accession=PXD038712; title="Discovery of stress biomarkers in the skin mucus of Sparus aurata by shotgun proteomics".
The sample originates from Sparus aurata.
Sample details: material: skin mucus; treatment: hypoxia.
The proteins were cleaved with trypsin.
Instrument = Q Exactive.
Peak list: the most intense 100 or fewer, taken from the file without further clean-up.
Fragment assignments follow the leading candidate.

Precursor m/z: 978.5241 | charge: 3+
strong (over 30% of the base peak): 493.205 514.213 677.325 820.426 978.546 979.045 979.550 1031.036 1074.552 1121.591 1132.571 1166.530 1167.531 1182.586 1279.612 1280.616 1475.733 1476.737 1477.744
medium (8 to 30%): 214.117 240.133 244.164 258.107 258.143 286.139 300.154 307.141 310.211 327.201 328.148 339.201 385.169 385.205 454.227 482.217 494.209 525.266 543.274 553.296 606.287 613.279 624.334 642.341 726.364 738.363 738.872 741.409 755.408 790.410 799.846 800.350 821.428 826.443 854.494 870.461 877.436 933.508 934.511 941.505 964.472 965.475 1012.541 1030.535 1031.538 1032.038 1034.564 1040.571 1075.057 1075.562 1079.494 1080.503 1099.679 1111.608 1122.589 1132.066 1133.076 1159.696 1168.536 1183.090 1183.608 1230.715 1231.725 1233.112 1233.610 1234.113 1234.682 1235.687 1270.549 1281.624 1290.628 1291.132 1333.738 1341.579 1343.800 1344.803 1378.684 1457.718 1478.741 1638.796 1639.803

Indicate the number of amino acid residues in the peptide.
The peptide has 28 residues.

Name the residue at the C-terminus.
Lysine, symbol K.

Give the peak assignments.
{"307.141": "y2+ +C[+57.0215]K", "493.205": "y4+ +GE", "606.287": "y5+ +L", "677.325": "y6+ +A", "790.410": "y7+ +L", "877.436": "y8+ +S", "964.472": "y9+ +S", "1079.494": "y10+ +D", "1166.530": "y11+ +S", "1279.612": "y12+ +L", "1378.684": "y13+ +V", "1475.733": "y14+ +P", "738.363": "y14++", "1638.796": "y15+ +Y", "258.143": "b3+ +AVS", "543.274": "b6+ +VAD", "642.341": "b7+ +V", "741.409": "b8+ +V", "854.494": "b9+ +L", "1040.571": "b10+ +W", "1111.608": "b11+ +A", "1457.718": "y14-H2O+", "240.133": "b3-H2O+", "339.201": "b4-H2O+", "525.266": "b6-H2O+", "624.334": "b7-H2O+", "286.139": "int VAD", "300.154": "int LGE", "310.211": "int PVL", "385.205": "int VADV", "494.209": "y4+ M+1", "738.872": "y14++ M+1", "965.475": "y9+ M+1", "1080.503": "y10+ M+1", "1167.531": "y11+ M+1", "1168.536": "y11+ M+2", "1280.616": "y12+ M+1", "1281.624": "y12+ M+2", "1476.737": "y14+ M+1", "1477.744": "y14+ M+2", "1478.741": "y14+ M+3", "1639.803": "y15+ M+1"}

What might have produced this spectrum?
AVSVADVVLWAALYPVLSDSSLALGEC[+57.0215]K
Assignment confidence: fairly confident
Lower-ranked matches: none close